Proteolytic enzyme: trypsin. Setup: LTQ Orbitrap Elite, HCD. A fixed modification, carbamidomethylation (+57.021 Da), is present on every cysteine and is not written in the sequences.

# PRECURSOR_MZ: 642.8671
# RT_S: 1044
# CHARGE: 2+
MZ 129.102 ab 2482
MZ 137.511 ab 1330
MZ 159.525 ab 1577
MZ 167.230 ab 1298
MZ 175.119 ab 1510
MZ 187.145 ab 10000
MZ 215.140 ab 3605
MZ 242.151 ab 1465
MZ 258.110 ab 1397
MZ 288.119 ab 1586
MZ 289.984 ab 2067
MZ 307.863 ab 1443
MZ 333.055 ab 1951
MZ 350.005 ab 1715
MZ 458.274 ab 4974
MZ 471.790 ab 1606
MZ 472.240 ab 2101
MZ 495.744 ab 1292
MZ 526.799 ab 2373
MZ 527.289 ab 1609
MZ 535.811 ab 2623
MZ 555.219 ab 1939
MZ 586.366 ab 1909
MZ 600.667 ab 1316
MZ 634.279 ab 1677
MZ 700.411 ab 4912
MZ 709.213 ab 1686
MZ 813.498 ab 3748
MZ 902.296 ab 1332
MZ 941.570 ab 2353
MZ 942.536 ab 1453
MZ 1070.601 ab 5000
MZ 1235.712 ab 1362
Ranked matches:
#1 TLEQINKPSVR (0.50)
#2 TIEQINKPSVR (0.50)
Leucine and isoleucine cannot be told apart here.
Observed mass: 1283.720 Da
Ions assigned (best match): a2 at 187.15, y9 at 1070.60, y4 at 458.27, y6 at 700.41, y7 at 813.50, b2 at 215.14, y9(2+) at 535.81, y9-18(2+) at 526.80, y8 at 941.57, b4 at 472.24, y5 at 586.37, y9-17(2+) at 527.29, y1 at 175.12, internal-QI at 242.15, internal-EQ at 258.11